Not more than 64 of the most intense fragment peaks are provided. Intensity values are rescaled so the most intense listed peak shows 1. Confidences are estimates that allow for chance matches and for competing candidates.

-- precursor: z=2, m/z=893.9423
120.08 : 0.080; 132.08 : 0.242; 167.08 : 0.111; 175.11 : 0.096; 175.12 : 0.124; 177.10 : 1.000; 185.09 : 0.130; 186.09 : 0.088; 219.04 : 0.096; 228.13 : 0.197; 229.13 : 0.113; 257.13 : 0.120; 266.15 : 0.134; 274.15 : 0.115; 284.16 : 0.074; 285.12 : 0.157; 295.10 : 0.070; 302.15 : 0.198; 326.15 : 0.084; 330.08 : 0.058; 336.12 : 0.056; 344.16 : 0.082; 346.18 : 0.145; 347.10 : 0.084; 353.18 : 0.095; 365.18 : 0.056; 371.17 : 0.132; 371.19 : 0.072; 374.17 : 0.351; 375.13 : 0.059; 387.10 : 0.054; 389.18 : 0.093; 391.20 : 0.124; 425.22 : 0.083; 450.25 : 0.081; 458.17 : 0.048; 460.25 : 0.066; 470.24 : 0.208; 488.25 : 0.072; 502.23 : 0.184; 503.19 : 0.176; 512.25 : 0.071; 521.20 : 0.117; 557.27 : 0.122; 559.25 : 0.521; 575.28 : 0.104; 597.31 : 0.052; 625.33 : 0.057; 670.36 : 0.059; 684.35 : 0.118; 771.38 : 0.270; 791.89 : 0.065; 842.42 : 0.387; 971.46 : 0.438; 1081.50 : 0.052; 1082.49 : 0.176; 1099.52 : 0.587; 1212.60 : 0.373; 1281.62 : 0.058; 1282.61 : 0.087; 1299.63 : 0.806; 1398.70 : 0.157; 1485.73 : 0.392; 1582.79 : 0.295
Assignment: (+57.02)-FPSVSLQEASSFFQR
How sure: 55%
Observed mass: 1785.870 Da
Fragment ions: 120.08 (imm(F)) | 167.08 (internal-PS-H2O) | 175.12 (y1) | 177.10 (a1) | 185.09 (internal-PS) | 266.15 (internal-PSV-H2O) | 274.15 (a2) | 284.16 (internal-PSV) | 302.15 (b2) | 353.18 (internal-LQE-H2O) | 371.17 (b3-H2O) | 371.19 (internal-LQE) | 389.18 (b3) | 450.25 (y3) | 460.25 (a4) | 470.24 (b4-H2O) | 488.25 (b4) | 557.27 (b5-H2O) | 575.28 (b5) | 597.31 (y4) | 670.36 (b6-H2O) | 684.35 (y5) | 771.38 (y6) | 791.89 (y14++) | 842.42 (y7) | 971.46 (y8) | 1081.50 (y9-H2O) | 1082.49 (y9-NH3) | 1099.52 (y9) | 1212.60 (y10) | 1281.62 (y11-H2O) | 1282.61 (y11-NH3) | 1299.63 (y11) | 1398.70 (y12) | 1485.73 (y13) | 1582.79 (y14)

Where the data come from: organism=Homo sapiens. Sample details: material: sputum. Proteins were proteolysed with trypsin. The data come from Q Exactive HF.